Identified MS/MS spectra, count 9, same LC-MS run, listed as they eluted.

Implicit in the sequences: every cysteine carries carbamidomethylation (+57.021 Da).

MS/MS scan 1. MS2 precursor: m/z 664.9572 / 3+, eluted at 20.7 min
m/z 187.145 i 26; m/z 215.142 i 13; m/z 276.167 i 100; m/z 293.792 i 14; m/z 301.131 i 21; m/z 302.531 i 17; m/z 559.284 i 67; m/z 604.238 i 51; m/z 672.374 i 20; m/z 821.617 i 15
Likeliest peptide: HYTSDPEQM[+15.9949]TDLPADTR
Posterior probability: 90%
Precursor mass error: -1.7 ppm | Intensity explained: 75% | Backbone bonds with an ion: 5 of 16 | Residues the ladder does not order: H1-Y2, T3-D5, P6-D11, P13-D15, T16-R17
Fragment matches: 276.167 -> y2 | 301.131 -> b2 | 559.284 -> y5 | 604.238 -> b5 | 672.374 -> y6

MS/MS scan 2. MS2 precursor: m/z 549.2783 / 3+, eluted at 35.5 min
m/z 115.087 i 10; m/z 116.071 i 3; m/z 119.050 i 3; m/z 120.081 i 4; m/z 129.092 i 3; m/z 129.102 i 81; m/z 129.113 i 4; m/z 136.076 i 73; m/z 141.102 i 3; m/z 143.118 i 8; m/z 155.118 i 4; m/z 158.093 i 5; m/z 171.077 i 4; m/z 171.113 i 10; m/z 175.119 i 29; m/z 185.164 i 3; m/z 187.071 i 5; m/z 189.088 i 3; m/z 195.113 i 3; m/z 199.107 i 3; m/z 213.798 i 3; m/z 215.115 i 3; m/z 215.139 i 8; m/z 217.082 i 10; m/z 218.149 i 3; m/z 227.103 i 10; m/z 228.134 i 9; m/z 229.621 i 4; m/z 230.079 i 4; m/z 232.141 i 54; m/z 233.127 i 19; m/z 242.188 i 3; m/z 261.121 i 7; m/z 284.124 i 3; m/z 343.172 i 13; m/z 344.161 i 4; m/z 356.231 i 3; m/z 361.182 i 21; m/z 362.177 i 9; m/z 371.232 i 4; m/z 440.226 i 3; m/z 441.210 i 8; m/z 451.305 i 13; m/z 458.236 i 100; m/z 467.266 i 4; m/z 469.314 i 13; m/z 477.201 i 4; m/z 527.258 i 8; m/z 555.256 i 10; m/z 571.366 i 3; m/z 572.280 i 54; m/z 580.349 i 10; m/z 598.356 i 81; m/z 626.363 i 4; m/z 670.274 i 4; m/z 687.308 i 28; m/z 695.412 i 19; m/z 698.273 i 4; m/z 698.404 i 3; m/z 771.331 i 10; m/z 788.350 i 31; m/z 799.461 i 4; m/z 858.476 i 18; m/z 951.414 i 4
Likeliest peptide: GGLKLEPYTDNPEGR
Posterior probability: 99%
Precursor mass error: +1.4 ppm | Intensity explained: 81% | Backbone bonds with an ion: 12 of 14 | Residues the ladder does not order: G1-L3
Fragment matches: 129.113 -> R immonium | 136.076 -> Y immonium | 143.118 -> internal-GL-CO | 158.093 -> y1-NH3 | 171.113 -> internal-GL | 175.119 -> y1 | 187.071 -> internal-EG | 189.088 -> internal-TD-CO | 199.107 -> internal-EP-CO | 215.115 -> y2-NH3 | 217.082 -> internal-TD | 227.103 -> internal-EP | 228.134 -> b3 | 229.621 -> y4²⁺ | 230.079 -> internal-DN | 232.141 -> y2 | 233.127 -> internal-PY-CO | 242.188 -> internal-LK | 261.121 -> internal-PY | 284.124 -> internal-PEG | 343.172 -> y3-H2O | 344.161 -> y6²⁺ | 356.231 -> b4 | 361.182 -> y3 | 371.232 -> internal-KLE | 440.226 -> y4-H2O | 441.210 -> y4-NH3 | 451.305 -> b5-H2O | 458.236 -> y4 | 469.314 -> b5 | 477.201 -> internal-PYTD | 555.256 -> y5-NH3 | 572.280 -> y5 | 580.349 -> b6-H2O | 598.356 -> b6 | 670.274 -> y6-NH3 | 687.308 -> y6 | 695.412 -> b7 | 771.331 -> y7-NH3 | 788.350 -> y7 | 858.476 -> b8 | 951.414 -> y8

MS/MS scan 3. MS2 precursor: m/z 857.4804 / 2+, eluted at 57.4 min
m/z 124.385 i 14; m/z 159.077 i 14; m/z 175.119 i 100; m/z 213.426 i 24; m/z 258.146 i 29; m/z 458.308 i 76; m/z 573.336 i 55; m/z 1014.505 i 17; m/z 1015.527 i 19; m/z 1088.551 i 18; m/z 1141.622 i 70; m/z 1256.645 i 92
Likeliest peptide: SAVIVRGETIDDVLAR
Posterior probability: 90%
Precursor mass error: +2.4 ppm | Intensity explained: 89% | Backbone bonds with an ion: 6 of 15 | Residues the ladder does not order: S1-A2, I4-R6, G7-D11, V13-A15
Fragment matches: 159.077 -> b2 | 175.119 -> y1 | 258.146 -> b3 | 458.308 -> y4 | 573.336 -> y5 | 1014.505 -> y9-NH3 | 1088.551 -> y10 | 1141.622 -> b11 | 1256.645 -> b12

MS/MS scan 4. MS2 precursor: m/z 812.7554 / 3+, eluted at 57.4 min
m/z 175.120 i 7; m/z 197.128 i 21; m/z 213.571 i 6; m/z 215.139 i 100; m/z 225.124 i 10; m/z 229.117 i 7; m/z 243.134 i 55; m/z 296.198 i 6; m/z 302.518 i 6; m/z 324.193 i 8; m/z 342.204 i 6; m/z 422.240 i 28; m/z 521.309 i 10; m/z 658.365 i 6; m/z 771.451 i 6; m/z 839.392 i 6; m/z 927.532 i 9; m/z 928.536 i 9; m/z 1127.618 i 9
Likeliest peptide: ELVESTLREHDAEGVIHVAGFK
Posterior probability: 90%
Precursor mass error: -0.0 ppm | Intensity explained: 84% | Backbone bonds with an ion: 8 of 21 | Residues the ladder does not order: E1-L2, E4-D11, A12-E13, G14-V15, A19-K22
Fragment matches: 215.139 -> a2 | 225.124 -> b2-H2O | 229.117 -> internal-VE | 243.134 -> b2 | 324.193 -> b3-H2O | 342.204 -> b3 | 422.240 -> y4 | 521.309 -> y5 | 658.365 -> y6 | 771.451 -> y7 | 927.532 -> y9 | 928.536 -> y9 iso1 | 1127.618 -> y11

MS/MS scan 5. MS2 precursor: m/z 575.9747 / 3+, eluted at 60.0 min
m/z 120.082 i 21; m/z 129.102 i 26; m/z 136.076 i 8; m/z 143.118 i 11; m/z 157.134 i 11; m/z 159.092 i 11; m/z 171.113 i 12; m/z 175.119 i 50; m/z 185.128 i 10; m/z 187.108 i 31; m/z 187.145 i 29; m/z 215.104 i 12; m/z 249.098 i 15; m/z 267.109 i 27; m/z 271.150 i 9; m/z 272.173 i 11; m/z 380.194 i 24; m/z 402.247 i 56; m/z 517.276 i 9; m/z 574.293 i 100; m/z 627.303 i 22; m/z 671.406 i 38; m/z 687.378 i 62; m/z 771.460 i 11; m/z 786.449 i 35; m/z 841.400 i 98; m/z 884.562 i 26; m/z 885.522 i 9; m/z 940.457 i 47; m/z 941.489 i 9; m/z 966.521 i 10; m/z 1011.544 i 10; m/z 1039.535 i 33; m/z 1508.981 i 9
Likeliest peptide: NRPGAMVDVVIGDGIGR
Posterior probability: 99%
Precursor mass error: +1.8 ppm | Intensity explained: 67% | Backbone bonds with an ion: 9 of 16 | Residues the ladder does not order: N1-R2, P3-M6, V7-D8, G14-G16
Fragment matches: 143.118 -> internal-IG-CO | 171.113 -> internal-IG | 175.119 -> y1 | 187.108 -> internal-VD-CO | 215.104 -> internal-VD | 271.150 -> b2 | 402.247 -> y4 | 517.276 -> y5 | 574.293 -> y6 | 627.303 -> b6 | 687.378 -> y7 | 786.449 -> y8 | 841.400 -> b8 | 885.522 -> y9 | 940.457 -> b9 | 1011.544 -> a10 | 1039.535 -> b10

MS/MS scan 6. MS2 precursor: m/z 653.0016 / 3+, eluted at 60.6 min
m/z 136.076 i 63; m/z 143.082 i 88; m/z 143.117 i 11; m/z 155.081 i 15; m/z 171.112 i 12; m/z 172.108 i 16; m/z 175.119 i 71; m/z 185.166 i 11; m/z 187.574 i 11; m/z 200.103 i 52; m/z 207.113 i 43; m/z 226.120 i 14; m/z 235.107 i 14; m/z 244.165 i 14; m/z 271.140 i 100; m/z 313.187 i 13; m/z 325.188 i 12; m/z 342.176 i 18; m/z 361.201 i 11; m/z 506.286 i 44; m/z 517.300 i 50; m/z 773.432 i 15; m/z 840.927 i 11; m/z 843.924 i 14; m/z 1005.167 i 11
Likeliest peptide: AAQAAVAAQLETAEDRWR
Posterior probability: 90%
Precursor mass error: +0.8 ppm | Intensity explained: 62% | Backbone bonds with an ion: 6 of 17 | Residues the ladder does not order: A5-D15
Fragment matches: 143.082 -> b2 | 143.117 -> internal-AV-CO | 171.112 -> internal-AV | 172.108 -> internal-AQ-CO | 175.119 -> y1 | 200.103 -> internal-AQ | 271.140 -> b3 | 313.187 -> internal-AQL | 342.176 -> b4 | 361.201 -> y2 | 517.300 -> y3 | 843.924 -> y15²⁺

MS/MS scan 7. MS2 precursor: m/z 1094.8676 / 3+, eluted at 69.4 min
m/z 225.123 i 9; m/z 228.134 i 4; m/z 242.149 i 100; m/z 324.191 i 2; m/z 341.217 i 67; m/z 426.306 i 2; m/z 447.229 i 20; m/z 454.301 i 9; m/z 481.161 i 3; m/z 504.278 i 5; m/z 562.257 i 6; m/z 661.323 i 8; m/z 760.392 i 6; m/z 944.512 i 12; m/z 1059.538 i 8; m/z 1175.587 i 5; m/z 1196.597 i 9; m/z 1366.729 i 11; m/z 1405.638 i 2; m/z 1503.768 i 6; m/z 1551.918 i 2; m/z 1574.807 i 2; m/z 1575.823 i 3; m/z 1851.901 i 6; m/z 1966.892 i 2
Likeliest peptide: IQVIYSDDPATIDYNAHGIHDAIVVDNTGR
Posterior probability: 90%
Precursor mass error: -4.4 ppm | Intensity explained: 92% | Backbone bonds with an ion: 13 of 29 | Residues the ladder does not order: I1-Q2, Y5-D13, Y14-N15, H17-I19, A22-I23, N27-R30
Fragment matches: 225.123 -> b2-NH3 | 228.134 -> internal-QV | 242.149 -> b2 | 324.191 -> b3-NH3 | 341.217 -> b3 | 426.306 -> a4 | 447.229 -> y4 | 454.301 -> b4 | 504.278 -> internal-QVIY | 562.257 -> y5 | 661.323 -> y6 | 760.392 -> y7 | 944.512 -> y9 | 1059.538 -> y10 | 1196.597 -> y11 | 1503.768 -> y14 | 1574.807 -> y15 | 1575.823 -> y15 iso1 | 1851.901 -> y17

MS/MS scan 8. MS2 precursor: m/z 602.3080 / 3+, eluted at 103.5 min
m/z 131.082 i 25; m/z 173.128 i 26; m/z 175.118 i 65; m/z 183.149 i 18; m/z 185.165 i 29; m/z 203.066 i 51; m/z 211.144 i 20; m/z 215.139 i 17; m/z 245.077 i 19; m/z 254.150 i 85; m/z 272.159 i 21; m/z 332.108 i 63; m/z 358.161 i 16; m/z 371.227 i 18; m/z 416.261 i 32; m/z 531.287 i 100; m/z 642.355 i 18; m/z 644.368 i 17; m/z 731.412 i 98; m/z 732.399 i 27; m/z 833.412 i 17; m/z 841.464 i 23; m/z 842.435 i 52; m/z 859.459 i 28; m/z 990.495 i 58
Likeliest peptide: ASLVSDEIMQSIDQLR
Posterior probability: 98%
Precursor mass error: -0.8 ppm | Intensity explained: 69% | Backbone bonds with an ion: 8 of 15 | Residues the ladder does not order: A1-L3, S5-I8, Q10-S11, Q14-L15
Fragment matches: 131.082 -> a2 | 175.118 -> y1 | 203.066 -> internal-SD | 245.077 -> internal-DE | 254.150 -> b3-H2O | 272.159 -> b3 | 332.108 -> internal-SDE | 358.161 -> internal-DEI | 371.227 -> b4 | 416.261 -> y3 | 531.287 -> y4 | 644.368 -> y5 | 842.435 -> y7-NH3 | 859.459 -> y7 | 990.495 -> y8

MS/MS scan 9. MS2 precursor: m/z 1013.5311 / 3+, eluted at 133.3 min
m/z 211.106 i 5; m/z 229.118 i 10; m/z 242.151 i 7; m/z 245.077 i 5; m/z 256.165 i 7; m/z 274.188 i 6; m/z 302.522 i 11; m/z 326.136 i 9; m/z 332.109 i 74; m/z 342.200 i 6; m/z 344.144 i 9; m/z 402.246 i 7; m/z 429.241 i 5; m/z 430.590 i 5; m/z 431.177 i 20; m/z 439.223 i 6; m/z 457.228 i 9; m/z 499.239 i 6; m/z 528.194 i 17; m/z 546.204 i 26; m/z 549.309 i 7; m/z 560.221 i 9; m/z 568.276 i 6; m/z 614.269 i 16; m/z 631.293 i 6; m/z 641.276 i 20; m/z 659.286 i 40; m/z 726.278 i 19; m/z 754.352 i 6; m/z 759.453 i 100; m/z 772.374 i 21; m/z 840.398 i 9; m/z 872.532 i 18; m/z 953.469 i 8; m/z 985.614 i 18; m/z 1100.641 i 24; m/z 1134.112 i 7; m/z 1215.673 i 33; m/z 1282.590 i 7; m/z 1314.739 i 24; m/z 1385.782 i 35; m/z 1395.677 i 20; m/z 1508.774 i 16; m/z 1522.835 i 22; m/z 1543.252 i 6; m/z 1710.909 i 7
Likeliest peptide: SDEVDLILGDGTLSTHAVDDLLPLFQVR
Posterior probability: 99%
Precursor mass error: +3.5 ppm | Intensity explained: 79% | Backbone bonds with an ion: 17 of 27 | Residues the ladder does not order: S1-E3, L8-L13, S14-T15, P23-L24, V27-R28
Fragment matches: 211.106 -> internal-EV-H2O | 229.118 -> internal-EV | 245.077 -> internal-DE | 274.188 -> y2 | 326.136 -> internal-DEV-H2O | 332.109 -> b3 | 342.200 -> internal-DLI | 344.144 -> internal-DEV | 402.246 -> y3 | 431.177 -> b4 | 457.228 -> internal-EVDL | 528.194 -> b5-H2O | 546.204 -> b5 | 549.309 -> y4 | 631.293 -> a6 | 641.276 -> b6-H2O | 659.286 -> b6 | 754.352 -> b7-H2O | 759.453 -> y6 | 772.374 -> b7 | 872.532 -> y7 | 985.614 -> y8 | 1100.641 -> y9 | 1134.112 -> y21²⁺ | 1215.673 -> y10 | 1314.739 -> y11 | 1385.782 -> y12 | 1522.835 -> y13 | 1710.909 -> y15

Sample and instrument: The specimen is from Microbacterium sp. Sample details: strain: HG3. The proteins had been digested by trypsin. Analysis was carried out on Q Exactive HF.